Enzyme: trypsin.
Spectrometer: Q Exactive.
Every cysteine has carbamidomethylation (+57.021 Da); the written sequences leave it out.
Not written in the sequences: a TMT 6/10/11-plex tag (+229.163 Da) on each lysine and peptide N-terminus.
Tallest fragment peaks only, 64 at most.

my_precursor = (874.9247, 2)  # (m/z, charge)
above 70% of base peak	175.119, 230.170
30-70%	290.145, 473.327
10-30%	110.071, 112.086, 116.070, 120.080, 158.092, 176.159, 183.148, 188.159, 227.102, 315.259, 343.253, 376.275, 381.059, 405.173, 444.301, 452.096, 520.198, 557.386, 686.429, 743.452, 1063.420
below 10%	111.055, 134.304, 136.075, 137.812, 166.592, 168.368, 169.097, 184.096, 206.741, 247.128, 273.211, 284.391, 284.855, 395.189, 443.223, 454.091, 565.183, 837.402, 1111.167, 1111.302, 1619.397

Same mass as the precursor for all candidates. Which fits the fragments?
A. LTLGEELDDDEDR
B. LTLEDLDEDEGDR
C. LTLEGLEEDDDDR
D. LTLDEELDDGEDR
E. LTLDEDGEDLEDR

C

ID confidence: high, 99%
Assignments:
- intact tag, 230.170
- y1, 175.119
- y2, 290.145
- b1, 343.253
- b2, 444.301
- y9, 1063.420
- y4, 520.198
- b4, 686.429
- b3, 557.386
- b5, 743.452
- a1, 315.259
- y1-NH3, 158.092
- Imm-R-NH3, 112.086
- y3, 405.173